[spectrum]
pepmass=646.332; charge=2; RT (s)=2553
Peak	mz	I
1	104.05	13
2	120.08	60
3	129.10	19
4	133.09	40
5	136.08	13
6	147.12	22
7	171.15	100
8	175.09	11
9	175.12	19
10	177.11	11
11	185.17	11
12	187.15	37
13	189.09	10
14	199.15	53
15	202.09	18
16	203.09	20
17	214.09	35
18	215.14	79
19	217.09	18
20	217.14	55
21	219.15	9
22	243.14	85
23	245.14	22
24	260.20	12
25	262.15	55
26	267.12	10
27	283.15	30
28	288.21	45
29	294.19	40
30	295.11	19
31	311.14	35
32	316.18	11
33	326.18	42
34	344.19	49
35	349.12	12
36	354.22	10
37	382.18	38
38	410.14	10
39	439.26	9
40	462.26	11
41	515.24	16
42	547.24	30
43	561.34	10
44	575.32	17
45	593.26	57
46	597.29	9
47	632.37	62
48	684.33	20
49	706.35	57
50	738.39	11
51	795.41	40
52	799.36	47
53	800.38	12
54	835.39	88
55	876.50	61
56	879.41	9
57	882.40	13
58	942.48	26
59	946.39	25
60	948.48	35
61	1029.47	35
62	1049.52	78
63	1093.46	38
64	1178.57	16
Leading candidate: IETIEISEDSR, 0.99
Calculated monoisotopic mass: 1290.6303 Da | Explained intensity: 33% | Cleavages seen: 8 of 10 | Protein: DNA-directed RNA polymerase subunit alpha (rpoA, A0A1D2KUK9) | Residues: 9-19 | Residues the ladder does not order: S7-D9
Peak identities: {"175.12": "y1", "262.15": "y2", "593.26": "y5", "706.35": "y6", "835.39": "y7", "948.48": "y8", "1049.52": "y9", "1178.57": "y10", "243.14": "b2", "344.19": "b3", "326.18": "b3-H2O", "439.26": "b4-H2O", "215.14": "a2"}
Looks chimeric with: VVFM[+15.9949]DSSTDFK (2+), giving y1 147.12, b2 199.15, y2 294.19, y5 597.29, y6 684.33, y7 799.36, y8 946.39, y9 1093.46

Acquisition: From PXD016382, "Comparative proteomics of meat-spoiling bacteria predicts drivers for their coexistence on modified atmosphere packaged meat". Sample conditions: material: bacterial cells; medium: meat simulation medium; time: exponential growth phase. Digestion: trypsin. The peptide ions were fragmented by HCD; the mass spectrometer was Q Exactive HF-X.